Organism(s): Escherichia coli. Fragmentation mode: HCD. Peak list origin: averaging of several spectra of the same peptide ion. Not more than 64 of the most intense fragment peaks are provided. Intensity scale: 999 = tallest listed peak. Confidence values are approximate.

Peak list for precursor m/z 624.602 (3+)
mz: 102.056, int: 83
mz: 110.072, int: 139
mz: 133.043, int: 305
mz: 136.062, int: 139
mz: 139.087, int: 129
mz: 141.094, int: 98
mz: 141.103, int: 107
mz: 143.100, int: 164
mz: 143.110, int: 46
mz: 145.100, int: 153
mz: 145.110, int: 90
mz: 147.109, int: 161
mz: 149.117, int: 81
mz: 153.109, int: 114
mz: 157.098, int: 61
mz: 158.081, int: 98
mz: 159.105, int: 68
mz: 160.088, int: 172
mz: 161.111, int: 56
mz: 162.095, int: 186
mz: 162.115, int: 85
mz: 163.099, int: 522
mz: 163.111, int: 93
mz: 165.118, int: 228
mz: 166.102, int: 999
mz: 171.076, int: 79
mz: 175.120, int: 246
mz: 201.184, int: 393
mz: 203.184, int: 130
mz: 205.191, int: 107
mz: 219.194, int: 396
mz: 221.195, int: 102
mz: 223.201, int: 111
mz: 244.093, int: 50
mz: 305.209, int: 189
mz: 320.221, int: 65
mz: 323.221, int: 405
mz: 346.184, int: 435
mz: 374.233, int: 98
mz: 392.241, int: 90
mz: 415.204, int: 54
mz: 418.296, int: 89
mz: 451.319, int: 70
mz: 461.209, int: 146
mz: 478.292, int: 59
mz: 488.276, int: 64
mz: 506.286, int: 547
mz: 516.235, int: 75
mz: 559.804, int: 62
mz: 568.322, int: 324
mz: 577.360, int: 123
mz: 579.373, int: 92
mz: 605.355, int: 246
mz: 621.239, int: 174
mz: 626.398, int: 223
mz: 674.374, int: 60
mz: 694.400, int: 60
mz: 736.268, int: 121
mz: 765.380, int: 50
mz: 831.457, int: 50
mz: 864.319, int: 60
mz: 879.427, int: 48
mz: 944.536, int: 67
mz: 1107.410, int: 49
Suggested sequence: [iTRAQ8plex]-SNVC[Carbamidomethyl]NEQDC[Carbamidomethyl]N[Deamidated]GNR (firm, 98%)
Mods: an iTRAQ 8-plex tag on the N-terminus, carbamidomethylation on C4, carbamidomethylation on C9 and deamidation on N10; Formula: C63[13C]7H114N25[15N]O30S2; Intensity explained: 30%; Backbone bonds with an ion: 11 of 12; From protein: Pyrroloquinoline quinone transporter (pqqU, P76115); Protein positions: 577-589
Peak labels: imm. E 102.056, imm. C(cam) 133.043, y1 175.120, tag ion 305.209, y3 346.184, b1 392.241, y4 461.209, a2 478.292, b2-H2O 488.276, b2 506.286, a3 577.360, b3 605.355, y5 621.239, y6 736.268, b4 765.380, y7 864.319, b5 879.427, y9 1107.410